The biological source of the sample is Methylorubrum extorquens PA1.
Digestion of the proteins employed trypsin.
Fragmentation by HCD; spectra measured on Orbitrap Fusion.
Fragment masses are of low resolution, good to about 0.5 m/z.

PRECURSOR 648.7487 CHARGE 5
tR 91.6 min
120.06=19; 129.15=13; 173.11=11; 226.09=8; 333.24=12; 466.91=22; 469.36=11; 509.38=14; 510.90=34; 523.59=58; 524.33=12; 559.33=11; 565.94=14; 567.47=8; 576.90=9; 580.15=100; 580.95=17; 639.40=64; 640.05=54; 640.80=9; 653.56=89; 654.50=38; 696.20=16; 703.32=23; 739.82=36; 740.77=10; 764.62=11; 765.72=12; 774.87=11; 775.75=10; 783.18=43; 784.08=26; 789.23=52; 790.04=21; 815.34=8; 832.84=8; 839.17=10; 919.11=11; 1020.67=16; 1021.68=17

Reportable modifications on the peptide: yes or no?
No, none.

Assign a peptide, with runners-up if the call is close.
1. KAIDAAGHPALLFVDGVSSIGSLPFKADEWK	confident, 99%

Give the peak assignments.
120.06 [imm(F)]; 129.15 [y1-H2O]; 333.24 [y2]; 466.91 [b10^2]; 510.90 [y8^2]; 523.59 [b11^2]; 559.33 [y4-H2O or b17^3]; 567.47 [y9^2]; 580.15 [b12^2]; 639.40 [y11^2]; 653.56 [b13^2]; 696.20 [y12^2]; 703.32 [b22^3 or b14^2]; 739.82 [y13^2]; 783.18 [y14^2]; 789.23 [b16^2]; 832.84 [y15^2]; 1020.67 [y8]